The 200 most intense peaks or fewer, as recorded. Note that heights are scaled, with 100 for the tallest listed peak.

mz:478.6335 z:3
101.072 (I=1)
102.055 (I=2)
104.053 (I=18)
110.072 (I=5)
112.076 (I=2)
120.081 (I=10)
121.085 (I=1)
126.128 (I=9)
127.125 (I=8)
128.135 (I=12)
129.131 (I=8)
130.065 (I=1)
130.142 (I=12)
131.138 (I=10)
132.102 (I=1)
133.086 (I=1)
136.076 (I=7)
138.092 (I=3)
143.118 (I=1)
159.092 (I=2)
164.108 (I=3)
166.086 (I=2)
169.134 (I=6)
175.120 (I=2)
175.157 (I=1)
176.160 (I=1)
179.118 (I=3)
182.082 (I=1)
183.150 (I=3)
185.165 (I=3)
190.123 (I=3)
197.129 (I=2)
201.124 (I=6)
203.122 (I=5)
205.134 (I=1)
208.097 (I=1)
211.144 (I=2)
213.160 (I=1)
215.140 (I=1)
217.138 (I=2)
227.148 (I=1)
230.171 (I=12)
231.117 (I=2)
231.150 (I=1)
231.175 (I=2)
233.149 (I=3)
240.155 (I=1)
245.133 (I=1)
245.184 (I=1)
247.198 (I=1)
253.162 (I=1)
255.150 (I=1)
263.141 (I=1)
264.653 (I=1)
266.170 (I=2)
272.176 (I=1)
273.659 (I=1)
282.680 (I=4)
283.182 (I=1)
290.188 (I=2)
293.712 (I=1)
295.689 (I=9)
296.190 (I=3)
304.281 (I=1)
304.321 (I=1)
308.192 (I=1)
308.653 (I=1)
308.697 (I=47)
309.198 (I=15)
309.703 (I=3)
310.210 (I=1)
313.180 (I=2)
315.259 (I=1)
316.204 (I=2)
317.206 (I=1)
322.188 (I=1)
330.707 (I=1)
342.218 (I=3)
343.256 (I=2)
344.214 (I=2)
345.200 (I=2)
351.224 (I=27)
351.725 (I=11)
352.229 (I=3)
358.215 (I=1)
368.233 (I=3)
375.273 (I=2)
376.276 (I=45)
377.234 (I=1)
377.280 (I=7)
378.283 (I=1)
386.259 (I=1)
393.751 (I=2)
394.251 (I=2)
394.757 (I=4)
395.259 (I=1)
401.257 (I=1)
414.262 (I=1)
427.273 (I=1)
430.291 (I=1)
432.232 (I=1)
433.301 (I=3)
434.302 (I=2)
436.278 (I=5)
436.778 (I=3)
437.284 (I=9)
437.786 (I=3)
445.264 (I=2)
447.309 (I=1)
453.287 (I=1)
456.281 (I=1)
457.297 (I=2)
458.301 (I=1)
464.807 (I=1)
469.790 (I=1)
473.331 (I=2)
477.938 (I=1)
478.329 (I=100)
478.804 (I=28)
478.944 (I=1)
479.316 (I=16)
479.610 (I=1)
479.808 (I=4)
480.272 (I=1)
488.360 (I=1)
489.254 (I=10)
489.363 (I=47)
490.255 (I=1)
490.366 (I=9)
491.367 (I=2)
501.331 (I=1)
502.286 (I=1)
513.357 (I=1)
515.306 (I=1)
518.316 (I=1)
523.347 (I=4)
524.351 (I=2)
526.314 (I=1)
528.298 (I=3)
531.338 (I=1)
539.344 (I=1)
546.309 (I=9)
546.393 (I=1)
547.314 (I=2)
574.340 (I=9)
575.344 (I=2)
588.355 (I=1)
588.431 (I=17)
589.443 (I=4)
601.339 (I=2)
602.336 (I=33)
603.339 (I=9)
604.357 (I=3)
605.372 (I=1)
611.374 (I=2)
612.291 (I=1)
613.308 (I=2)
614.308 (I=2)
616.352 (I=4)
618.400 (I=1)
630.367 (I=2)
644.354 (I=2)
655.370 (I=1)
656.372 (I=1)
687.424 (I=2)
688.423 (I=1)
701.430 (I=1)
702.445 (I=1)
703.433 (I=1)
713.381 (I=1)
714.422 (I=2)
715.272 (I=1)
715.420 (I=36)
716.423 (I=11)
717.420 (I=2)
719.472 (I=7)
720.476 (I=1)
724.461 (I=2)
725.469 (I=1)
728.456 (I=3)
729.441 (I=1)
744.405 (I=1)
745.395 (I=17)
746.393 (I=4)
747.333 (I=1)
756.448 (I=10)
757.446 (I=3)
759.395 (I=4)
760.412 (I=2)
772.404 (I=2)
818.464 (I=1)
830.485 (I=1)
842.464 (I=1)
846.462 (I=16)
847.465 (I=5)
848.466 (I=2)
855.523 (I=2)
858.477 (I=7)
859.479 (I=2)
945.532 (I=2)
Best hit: (tmt)-DSGILMVLK(tmt) [99%]
Mods: a TMT 6/10/11-plex tag on the N-terminus and a TMT 6/10/11-plex tag on K9; Share of listed intensity explained: 41%; Backbone bonds with an ion: 8 of 8; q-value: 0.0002; From protein: C-x(9)-C motif containing 1 (Cmc1, D3ZTN2); Location: 151-159; Organism: Rattus norvegicus; Measured neutral mass: 1432.879 Da; Order taken from the database: none
What each peak is: 376.28 (y1); 489.36 (y2); 245.18 (y2++); 588.43 (y3); 719.47 (y4); 473.33 (y6++); 345.20 (b1); 432.23 (b2); 489.25 (b3); 602.34 (b4); 715.42 (b5); 846.46 (b6); 945.53 (b7); 702.45 (y4-NH3); 464.81 (y6-NH3++); 574.34 (a4); 687.42 (a5); 818.46 (a6); 185.17 (internal-VL-CO); 203.12 (internal-MV-CO); 213.16 (internal-VL); 217.14 (internal-LM-CO); 231.12 (internal-MV); 245.13 (internal-LM); 358.22 (internal-ILM); 104.05 (Imm-M); 230.17 (intact tag); 126.13 (reporter ion); 127.13 (reporter ion); 128.14 (reporter ion); 129.13 (reporter ion); 130.14 (reporter ion); 131.14 (reporter ion); 231.18 (intact tag M+1); 377.28 (y1 M+1); 378.28 (y1 M+2); 490.26 (b3 M+1); 490.37 (y2 M+1); 491.37 (y2 M+2); 575.34 (a4 M+1); 603.34 (b4 M+1); 688.42 (a5 M+1); 716.42 (b5 M+1); 717.42 (b5 M+2); 720.48 (y4 M+1); 847.47 (b6 M+1); 848.47 (b6 M+2)

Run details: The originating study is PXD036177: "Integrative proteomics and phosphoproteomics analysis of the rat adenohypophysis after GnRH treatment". The specimen is from Rattus norvegicus. Recorded for this sample: material: adenohypophysis; multiplexed conditions: negative control and GnRH (gonadorelin) treated. Proteins were subjected to digestion with trypsin. Which instrument and fragmentation? Q Exactive HF and HCD.